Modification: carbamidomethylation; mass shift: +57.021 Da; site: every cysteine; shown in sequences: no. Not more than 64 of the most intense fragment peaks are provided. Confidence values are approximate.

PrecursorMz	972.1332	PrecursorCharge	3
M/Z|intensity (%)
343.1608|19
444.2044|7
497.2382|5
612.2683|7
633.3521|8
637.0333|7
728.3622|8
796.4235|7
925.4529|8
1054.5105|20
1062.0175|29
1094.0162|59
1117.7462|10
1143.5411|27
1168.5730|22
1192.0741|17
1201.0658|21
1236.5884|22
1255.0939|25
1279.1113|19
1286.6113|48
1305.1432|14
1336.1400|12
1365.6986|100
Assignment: NEVTANVGGGSSSNKM[+15.9949]PTLEEYGTNLTK (90%)
Calculated mass: 2913.3662 Da
Precursor mass error: +4.0 ppm
Bonds covered: 10 of 27
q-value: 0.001
Protein: Chaperone protein ClpC1, chloroplastic (CLPC1, Q9FI56)
Protein's organism: Arabidopsis thaliana
Measured neutral mass: 2913.378 Da
Peptide ends: one end was not made by the enzyme
Residues whose order the peaks leave open: N1-E2, A5-N6, G8-M16, P17-L19, G23-K28
Annotation:
343.1608: b3
444.2044: b4
497.2382: b5-H2O
612.2683: b6-NH3
633.3521: y6
728.3622: b7
796.4235: y7
925.4529: y8
1054.5105: y9
1062.0175: y21-CH4SO(2+)
1094.0162: y21(2+)
1143.5411: y22(2+)
1192.0741: y23-NH3(2+)
1286.6113: y25(2+)
1336.1400: y26(2+)
1365.6986: y12

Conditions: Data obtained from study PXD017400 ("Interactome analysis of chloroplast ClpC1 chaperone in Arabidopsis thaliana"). Species: Arabidopsis thaliana. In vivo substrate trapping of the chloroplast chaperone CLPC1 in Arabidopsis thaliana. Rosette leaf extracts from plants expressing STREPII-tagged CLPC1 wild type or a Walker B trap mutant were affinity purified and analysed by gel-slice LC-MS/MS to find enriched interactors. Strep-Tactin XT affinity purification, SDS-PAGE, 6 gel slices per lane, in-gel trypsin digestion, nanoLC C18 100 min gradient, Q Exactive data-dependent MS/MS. Sample details: material: rosette leaf, StrepTactin affinity eluate. The protease used was trypsin. Recorded on Q Exactive.